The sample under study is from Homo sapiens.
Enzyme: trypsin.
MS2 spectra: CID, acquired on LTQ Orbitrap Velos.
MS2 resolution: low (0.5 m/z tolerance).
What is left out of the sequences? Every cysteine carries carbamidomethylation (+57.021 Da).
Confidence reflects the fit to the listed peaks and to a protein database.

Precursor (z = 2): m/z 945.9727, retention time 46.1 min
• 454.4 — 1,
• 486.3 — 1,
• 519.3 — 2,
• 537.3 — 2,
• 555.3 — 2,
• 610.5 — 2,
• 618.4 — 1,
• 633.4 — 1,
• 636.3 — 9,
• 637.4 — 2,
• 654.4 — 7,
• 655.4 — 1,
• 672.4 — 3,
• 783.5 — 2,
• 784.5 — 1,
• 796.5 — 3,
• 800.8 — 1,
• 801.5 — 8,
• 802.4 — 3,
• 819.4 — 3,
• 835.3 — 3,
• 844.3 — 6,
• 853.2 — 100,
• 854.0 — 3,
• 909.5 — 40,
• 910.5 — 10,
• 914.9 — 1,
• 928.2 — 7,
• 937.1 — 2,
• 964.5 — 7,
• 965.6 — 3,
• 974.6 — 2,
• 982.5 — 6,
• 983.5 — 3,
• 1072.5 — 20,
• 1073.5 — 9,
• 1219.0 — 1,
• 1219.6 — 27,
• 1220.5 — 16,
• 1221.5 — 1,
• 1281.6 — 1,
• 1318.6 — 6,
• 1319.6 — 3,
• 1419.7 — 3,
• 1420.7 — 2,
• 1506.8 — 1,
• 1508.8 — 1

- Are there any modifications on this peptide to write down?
  Yes, it carries a heavy SILAC label on K18.

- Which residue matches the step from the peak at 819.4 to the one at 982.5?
  Gap of 163.1 observed, consistent with residue mass 163.1 for tyrosine (Y).

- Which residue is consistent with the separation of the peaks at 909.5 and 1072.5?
  Between the peaks lies a gap of 163.0, matching tyrosine (Y), for which the residue mass is 163.1.

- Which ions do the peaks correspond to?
  555.3: b6-H2O+
654.4: b7-H2O+
655.4: b7-H2O+ M+1
672.4: b7+
801.5: b8-H2O+
819.4: b8+
853.2: y16++
909.5: y9+
910.5: y9+ M+1
937.1: precursor-H2O++
964.5: b9-H2O+
965.6: b9-H2O+ M+1
982.5: b9+
983.5: b9+ M+1
1072.5: y10+
1073.5: y10+ M+1
1219.6: y11+
1220.5: y11+ M+1
1281.6: b12+
1318.6: y12+
1319.6: y12+ M+1
1508.8: b15+

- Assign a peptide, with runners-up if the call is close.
  1. SVPTSTVFYPSDGVATEK[Label:13C(6)] | firm

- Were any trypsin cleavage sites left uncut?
  No missed sites.